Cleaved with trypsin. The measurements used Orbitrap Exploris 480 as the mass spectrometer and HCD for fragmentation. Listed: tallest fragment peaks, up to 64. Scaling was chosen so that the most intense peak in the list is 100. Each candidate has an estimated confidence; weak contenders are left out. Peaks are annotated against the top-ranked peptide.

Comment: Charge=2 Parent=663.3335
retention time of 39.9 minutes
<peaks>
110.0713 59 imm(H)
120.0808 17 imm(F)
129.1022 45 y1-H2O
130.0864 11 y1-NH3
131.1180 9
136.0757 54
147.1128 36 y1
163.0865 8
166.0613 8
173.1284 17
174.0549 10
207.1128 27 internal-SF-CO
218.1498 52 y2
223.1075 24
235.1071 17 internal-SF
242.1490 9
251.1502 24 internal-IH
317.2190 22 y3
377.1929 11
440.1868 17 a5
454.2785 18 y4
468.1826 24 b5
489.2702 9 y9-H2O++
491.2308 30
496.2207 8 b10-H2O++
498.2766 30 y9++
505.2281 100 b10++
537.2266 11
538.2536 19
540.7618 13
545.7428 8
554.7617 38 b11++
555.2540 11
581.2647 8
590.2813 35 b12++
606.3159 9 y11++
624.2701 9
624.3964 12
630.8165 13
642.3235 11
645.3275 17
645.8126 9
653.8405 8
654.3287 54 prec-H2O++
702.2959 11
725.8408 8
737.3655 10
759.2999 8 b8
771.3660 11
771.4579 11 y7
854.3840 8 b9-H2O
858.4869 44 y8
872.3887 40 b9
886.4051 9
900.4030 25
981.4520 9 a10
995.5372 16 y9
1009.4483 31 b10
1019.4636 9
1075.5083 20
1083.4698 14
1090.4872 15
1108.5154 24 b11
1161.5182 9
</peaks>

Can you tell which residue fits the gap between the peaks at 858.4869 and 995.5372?
For a gap of 137.0503, the match is histidine (H), with residue mass 137.0589.

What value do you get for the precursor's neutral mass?
M = (m/z − 1.00728) × 2 = 1324.652 Da.

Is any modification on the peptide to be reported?
Negative.

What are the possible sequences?
GGSEHSFGIHVAK - near certain, 99%

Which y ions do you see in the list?
y1, y2, y3, y4, y7, y8, y9 and y11.

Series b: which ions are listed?
b5, b8, b9, b10, b11 and b12.